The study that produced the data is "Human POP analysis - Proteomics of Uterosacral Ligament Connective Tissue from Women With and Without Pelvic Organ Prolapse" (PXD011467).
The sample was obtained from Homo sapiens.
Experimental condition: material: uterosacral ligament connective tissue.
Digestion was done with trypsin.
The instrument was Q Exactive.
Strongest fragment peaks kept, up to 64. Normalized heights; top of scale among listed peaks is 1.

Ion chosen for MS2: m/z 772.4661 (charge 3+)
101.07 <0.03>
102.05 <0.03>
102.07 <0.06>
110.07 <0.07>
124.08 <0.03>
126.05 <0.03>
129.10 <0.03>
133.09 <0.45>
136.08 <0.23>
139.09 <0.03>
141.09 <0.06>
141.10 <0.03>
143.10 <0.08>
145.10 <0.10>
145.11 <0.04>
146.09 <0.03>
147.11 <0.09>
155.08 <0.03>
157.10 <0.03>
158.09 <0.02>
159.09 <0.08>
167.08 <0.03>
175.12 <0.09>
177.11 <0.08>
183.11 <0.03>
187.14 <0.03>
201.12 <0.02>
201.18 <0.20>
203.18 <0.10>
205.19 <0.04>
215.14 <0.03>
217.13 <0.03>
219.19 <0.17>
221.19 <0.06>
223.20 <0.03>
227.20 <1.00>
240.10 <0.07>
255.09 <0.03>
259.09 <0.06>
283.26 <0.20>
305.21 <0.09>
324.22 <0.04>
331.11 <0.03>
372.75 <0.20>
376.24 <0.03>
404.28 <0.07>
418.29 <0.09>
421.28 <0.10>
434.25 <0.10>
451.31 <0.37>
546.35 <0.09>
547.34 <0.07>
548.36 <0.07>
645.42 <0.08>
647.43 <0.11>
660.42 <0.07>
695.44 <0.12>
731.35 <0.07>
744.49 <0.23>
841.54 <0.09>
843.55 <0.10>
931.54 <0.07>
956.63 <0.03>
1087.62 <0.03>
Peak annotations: 101.07 = imm(Q) | 305.21 = cleaved tag | 324.22 = y3^2 | 372.75 = y4^2 | 418.29 = b1 | 421.28 = y5^2 | 451.31 = y1 | 546.35 = b2 | 645.42 = b3 | 647.43 = y3 | 744.49 = b4 | 841.54 = y5 | 843.55 = b5 | 956.63 = b6
Hits:
1) [+304.2054]-IQVVVLSASDASPPPVK[+304.2054] | very high
Modifications: an iTRAQ 8-plex tag on the N-terminus and an iTRAQ 8-plex tag on K17
Chemical formula: C91[13C]14H179N25[15N]2O30
Calculated mass: 2314.3722 Da
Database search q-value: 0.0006
From protein: Basement membrane-specific heparan sulfate proteoglycan core protein (HSPG2, P98160)
Protein's organism: Homo sapiens
Observed mass: 2314.376 Da